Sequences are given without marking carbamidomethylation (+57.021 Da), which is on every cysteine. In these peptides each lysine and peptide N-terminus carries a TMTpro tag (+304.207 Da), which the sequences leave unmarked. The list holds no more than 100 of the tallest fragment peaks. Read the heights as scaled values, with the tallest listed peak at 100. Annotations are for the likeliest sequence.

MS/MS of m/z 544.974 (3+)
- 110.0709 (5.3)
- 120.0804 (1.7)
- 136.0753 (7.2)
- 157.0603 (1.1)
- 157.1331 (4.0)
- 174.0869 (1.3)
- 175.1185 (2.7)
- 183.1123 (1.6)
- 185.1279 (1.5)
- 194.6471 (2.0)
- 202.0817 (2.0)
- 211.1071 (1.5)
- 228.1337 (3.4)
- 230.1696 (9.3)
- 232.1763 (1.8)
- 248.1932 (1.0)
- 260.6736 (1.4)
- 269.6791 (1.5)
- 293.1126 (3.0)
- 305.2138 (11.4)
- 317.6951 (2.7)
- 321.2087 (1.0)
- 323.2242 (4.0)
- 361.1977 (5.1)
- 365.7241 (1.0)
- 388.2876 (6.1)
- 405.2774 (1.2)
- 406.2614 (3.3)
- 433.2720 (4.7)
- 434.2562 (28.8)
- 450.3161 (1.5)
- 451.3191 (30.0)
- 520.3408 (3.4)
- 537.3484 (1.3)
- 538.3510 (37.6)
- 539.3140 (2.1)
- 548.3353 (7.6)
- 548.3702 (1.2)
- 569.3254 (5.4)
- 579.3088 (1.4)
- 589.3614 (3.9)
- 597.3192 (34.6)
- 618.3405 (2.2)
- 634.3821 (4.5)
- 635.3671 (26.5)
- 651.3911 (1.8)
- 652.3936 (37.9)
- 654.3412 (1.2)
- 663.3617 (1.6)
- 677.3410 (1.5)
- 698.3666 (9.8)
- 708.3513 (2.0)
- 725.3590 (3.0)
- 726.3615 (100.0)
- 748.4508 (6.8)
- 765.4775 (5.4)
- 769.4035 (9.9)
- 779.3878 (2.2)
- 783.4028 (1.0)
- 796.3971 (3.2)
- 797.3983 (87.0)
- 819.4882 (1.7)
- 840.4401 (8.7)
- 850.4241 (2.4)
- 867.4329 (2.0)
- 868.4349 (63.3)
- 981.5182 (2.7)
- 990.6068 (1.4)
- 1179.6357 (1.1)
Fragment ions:
| m/z | ion |
|---|---|
| 451.3191 | y1 +K |
| 538.3510 | y2 +S |
| 269.6791 | y2++ |
| 652.3936 | y3 +N |
| 765.4775 | y4 +L |
| 434.2562 | b1 +E |
| 597.3192 | b2 +Y |
| 726.3615 | b3 +E |
| 797.3983 | b4 +A |
| 868.4349 | b5 +A |
| 981.5182 | b6 +L |
| 520.3408 | y2-H2O |
| 260.6736 | y2-H2O++ |
| 634.3821 | y3-H2O |
| 635.3671 | y3-NH3 |
| 317.6951 | y3-H2O++ |
| 748.4508 | y4-NH3 |
| 819.4882 | y5-NH3 |
| 579.3088 | b2-H2O |
| 708.3513 | b3-H2O |
| 779.3878 | b4-H2O |
| 850.4241 | b5-H2O |
| 406.2614 | a1 |
| 569.3254 | a2 |
| 698.3666 | a3 |
| 769.4035 | a4 |
| 840.4401 | a5 |
| 157.1331 | AL-CO internal |
| 174.0869 | NS-CO internal |
| 185.1279 | AL internal |
| 202.0817 | NS internal |
| 228.1337 | LN internal |
| 293.1126 | YE internal |
| 136.0753 | imm. Y |
| 305.2138 | tag ion |
Possible identities:
#1 EYEAALNSK, 99%
PTMs: only the fixed ones; Theoretical neutral mass: 1631.9016 Da; Protein: Lamin-B1 (Lmnb1, P14733); Taxon: Mus musculus

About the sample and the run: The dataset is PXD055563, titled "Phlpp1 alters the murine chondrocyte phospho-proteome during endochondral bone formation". The sample was taken from Mus musculus. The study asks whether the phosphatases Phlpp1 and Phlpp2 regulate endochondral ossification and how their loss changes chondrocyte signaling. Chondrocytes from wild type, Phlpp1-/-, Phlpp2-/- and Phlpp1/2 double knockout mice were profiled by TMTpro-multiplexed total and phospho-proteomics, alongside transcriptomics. Conditions of this sample: material: chondrocytes; extract: total protein (unenriched); fraction: 11. enzyme=trypsin. The instrument used was Orbitrap Fusion Lumos.